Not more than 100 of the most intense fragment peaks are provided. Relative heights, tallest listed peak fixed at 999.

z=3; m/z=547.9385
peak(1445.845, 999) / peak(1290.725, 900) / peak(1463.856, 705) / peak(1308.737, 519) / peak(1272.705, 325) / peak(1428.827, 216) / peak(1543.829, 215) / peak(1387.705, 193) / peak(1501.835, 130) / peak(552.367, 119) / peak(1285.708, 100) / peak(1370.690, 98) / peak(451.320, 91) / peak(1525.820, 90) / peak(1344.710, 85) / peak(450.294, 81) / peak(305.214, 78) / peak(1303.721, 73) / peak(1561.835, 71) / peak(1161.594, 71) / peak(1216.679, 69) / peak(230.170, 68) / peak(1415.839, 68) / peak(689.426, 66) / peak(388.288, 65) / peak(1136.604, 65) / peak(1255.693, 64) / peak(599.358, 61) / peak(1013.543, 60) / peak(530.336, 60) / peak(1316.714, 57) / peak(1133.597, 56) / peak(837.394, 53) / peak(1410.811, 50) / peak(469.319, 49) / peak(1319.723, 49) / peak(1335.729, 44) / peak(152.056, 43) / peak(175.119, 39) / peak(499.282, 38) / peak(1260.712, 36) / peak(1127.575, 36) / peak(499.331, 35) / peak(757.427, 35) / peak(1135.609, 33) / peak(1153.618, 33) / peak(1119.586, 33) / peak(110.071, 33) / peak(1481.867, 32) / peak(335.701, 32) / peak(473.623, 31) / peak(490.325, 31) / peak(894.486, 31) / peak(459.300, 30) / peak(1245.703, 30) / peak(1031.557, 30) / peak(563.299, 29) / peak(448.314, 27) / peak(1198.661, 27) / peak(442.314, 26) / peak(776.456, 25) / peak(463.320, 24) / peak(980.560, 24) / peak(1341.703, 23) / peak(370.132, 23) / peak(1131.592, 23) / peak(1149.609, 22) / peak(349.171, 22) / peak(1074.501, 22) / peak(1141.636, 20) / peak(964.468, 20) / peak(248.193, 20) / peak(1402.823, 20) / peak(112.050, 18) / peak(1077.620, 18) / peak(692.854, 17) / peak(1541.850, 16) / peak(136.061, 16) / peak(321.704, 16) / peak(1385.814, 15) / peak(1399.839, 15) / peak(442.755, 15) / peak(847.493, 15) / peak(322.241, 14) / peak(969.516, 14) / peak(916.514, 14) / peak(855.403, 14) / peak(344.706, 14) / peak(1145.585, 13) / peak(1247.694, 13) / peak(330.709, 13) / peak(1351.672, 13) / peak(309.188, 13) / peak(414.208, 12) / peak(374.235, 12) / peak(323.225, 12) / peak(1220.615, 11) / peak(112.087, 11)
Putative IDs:
1) [+304.2071]-S[+79.9663]RS[+79.9663]ASHTK[+304.2071]	probable
2) [+304.2071]-S[+79.9663]RSAS[+79.9663]HTK[+304.2071]	unlikely
Mods: a TMTpro tag on the N-terminus, phosphorylation on S1, phosphorylation on S3 and a TMTpro tag on K8
Calculated mass: 1640.7934 Da
Precursor mass error: +0.2 ppm
Share of listed intensity explained: 7%
Protein: Serine/arginine-rich splicing factor 10 (Srsf10, Q9R0U0)
Residues the ladder does not order: S1-S3
Peak identities for the leading candidate: 110.071 (immonium H), 112.087 (immonium R-NH3), 305.214 (whole tag), 349.171 (b3-H3PO4(2+)), 451.320 (y1), 530.336 (b2-H3PO4), 552.367 (y2), 689.426 (y3), 776.456 (y4), 847.493 (y5), 855.403 (b5-H3PO4), 916.514 (y6-H3PO4)

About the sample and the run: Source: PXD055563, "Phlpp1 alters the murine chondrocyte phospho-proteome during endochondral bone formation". Sample: Mus musculus. The digestion used trypsin. Tandem mass spectra were obtained on Orbitrap Fusion Lumos.